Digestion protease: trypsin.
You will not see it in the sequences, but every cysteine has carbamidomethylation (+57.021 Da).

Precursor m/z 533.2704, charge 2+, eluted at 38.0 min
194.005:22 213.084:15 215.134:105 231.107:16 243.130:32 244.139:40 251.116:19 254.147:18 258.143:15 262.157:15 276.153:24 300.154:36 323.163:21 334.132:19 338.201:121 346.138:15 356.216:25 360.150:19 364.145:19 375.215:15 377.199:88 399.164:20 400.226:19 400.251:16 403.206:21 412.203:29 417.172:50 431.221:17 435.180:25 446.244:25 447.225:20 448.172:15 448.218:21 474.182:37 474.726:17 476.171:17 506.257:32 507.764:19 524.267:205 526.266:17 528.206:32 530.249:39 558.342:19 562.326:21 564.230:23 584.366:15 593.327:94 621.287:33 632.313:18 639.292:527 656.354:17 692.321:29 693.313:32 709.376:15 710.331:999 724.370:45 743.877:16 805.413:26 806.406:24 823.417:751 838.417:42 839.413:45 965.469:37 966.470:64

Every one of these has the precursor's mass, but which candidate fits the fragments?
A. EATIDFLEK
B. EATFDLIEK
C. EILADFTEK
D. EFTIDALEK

Answer C: EILADFTEK. Matched fragment ions of the b and y series: 2 for A, 2 for B, 8 for C and 1 for D.

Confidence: firm, 99%
Peak identities:
710.331	y6
823.417	y7
639.292	y5
524.267	y4
338.201	b3-H2O
215.134	a2
377.199	y3
300.154	internal LAD
621.287	y5-H2O
693.313	y6-NH3
243.130	b2
506.257	y4-H2O
692.321	y6-H2O
805.413	y7-H2O
356.216	b3
276.153	y2
403.206	y7-H2O++
364.145	internal DFT
346.138	internal DFT-H2O
258.143	y2-H2O